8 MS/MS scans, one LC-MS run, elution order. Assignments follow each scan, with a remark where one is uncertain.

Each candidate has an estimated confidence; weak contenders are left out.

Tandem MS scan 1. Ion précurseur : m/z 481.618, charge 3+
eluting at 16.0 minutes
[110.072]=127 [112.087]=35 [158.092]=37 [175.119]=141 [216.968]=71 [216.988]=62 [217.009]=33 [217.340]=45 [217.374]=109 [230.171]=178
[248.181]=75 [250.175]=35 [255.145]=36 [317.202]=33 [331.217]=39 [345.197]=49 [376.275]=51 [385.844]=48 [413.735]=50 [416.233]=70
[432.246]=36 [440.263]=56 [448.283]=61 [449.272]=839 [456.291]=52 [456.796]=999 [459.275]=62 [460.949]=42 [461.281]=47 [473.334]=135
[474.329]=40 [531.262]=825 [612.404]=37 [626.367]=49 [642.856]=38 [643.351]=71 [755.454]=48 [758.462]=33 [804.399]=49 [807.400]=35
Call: [+229.1629]-ADDPSVRPK[+229.1629] 55%
Precursor neutral mass: 1441.832 Da
What each peak is: y(6)^2 (456.796); b(3) (531.262); cleaved tag (230.171); y(2) (473.334); b(2) (416.233); y(6)-NH3^2 (448.283); internal PSVR (440.263); y(1) (376.275); y(3)-NH3 (612.404); imm. R-NH3 (112.087)

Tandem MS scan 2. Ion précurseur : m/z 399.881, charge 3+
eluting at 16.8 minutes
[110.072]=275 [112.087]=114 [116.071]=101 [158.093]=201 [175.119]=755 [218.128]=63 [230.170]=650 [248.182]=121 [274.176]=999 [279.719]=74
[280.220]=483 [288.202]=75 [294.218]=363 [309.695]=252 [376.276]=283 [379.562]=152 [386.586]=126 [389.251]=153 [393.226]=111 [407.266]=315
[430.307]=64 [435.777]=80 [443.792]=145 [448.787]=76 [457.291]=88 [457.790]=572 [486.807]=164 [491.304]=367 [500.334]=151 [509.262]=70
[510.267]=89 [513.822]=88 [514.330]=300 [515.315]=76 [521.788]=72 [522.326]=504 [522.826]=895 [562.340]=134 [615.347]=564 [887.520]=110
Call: none found
Precursor neutral mass: 1196.621 Da

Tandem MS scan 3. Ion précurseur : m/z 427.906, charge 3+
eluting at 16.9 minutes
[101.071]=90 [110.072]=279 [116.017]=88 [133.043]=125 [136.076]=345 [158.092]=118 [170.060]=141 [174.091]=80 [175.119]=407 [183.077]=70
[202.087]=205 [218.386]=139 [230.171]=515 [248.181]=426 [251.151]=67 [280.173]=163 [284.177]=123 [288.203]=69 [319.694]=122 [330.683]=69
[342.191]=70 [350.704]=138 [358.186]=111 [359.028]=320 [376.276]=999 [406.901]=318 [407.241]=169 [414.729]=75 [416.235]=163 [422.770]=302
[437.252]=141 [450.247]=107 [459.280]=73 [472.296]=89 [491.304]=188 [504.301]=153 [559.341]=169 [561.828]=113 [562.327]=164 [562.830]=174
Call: no reliable match
Precursor neutral mass: 1280.696 Da

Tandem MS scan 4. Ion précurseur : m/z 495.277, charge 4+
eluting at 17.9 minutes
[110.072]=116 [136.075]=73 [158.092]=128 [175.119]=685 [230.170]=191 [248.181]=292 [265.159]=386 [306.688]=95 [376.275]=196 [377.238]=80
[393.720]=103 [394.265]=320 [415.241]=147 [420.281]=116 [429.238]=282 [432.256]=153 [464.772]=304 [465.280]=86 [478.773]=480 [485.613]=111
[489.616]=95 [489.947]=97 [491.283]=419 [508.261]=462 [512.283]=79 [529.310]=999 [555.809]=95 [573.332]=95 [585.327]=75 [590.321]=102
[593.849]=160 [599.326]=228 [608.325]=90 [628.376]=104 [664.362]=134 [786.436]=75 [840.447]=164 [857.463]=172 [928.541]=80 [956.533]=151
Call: no confident match
Precursor neutral mass: 1977.079 Da

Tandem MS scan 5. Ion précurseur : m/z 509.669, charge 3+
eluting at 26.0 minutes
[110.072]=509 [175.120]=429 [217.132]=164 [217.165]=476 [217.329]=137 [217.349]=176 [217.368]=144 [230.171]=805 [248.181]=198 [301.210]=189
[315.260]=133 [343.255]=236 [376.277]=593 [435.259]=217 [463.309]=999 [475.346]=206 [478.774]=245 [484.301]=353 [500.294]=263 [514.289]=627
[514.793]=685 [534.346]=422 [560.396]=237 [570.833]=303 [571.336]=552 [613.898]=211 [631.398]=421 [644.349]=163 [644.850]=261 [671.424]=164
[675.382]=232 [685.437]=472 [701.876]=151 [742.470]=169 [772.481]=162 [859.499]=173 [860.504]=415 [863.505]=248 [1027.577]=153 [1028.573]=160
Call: [+229.1629]-APK[+229.1629]PDALK[+229.1629] 55%
Precursor neutral mass: 1525.985 Da
What each peak is: cleaved tag (230.171); y(1) (376.277); b(5)^2 (484.301); y(3) (560.396); y(7)^2 (613.898); b(1) (301.210); y(5) (772.481)

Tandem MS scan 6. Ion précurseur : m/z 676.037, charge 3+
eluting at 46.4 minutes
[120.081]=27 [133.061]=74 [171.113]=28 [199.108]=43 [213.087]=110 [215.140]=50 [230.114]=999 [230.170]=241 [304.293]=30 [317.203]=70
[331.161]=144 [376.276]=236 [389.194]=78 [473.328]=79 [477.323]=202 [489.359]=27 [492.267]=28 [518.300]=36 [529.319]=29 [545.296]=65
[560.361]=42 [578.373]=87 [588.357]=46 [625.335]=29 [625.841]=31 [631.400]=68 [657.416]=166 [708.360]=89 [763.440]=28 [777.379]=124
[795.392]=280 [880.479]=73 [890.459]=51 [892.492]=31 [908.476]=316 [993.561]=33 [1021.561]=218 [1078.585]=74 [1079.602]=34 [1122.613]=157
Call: [+229.1629]-IIYSGEELEC[+57.0215]NLK[+229.1629] 60%
Precursor neutral mass: 2025.089 Da
What each peak is: cleaved tag (230.170); y(1) (376.276); y(11)-NH3^2 (777.379); b(6) (892.492); b(5) (763.440); y(2) (489.359)

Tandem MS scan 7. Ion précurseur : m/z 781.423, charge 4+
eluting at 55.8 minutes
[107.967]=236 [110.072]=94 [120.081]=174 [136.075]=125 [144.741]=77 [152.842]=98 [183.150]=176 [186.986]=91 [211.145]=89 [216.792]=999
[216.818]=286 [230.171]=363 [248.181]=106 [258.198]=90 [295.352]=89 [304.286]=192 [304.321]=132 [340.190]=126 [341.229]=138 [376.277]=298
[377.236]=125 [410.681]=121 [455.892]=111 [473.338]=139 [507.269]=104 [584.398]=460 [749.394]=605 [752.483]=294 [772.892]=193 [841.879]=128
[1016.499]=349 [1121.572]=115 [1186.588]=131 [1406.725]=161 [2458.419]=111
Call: no confident match
Precursor neutral mass: 3121.663 Da

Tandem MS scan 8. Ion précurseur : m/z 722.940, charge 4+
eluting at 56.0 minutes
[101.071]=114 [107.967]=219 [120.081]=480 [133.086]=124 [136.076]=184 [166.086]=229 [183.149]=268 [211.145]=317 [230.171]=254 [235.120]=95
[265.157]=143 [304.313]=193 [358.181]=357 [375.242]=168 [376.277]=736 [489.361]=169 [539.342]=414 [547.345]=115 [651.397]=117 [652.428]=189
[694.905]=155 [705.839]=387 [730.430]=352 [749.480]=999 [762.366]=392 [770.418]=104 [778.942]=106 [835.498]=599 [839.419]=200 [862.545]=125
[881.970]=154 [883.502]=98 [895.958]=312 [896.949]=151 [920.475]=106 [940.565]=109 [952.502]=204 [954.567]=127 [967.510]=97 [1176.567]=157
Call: [+229.1629]-ANLLEIAPHLSAPLPIM[+15.9949]LPLYK[+229.1629] 90%
Backbone bonds with an ion: 12 of 21; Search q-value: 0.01; Precursor neutral mass: 2887.731 Da
What each peak is: y(4) (749.480); y(1) (376.277); b(14)^2 (835.498); y(2) (539.342); internal PIM[+15.9949] (358.181); b(12)^2 (730.430); internal PL (211.145); internal PL-CO (183.149); cleaved tag (230.171); y(3) (652.428); imm. Y (136.076); y(4)^2 (375.242); b(11)^2 (694.905); b(7) (954.567); y(5) (862.545); b(10)^2 (651.397); b(16)^2 (940.565); b(13)^2 (778.942); internal PH (235.120)

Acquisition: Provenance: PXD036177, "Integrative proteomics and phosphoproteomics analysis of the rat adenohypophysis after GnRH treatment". Origin (species): Rattus norvegicus. Sample details: material: adenohypophysis; multiplexed conditions: negative control and GnRH (gonadorelin) treated. The protease used was trypsin. Spectra from Q Exactive HF, fragmentation method HCD.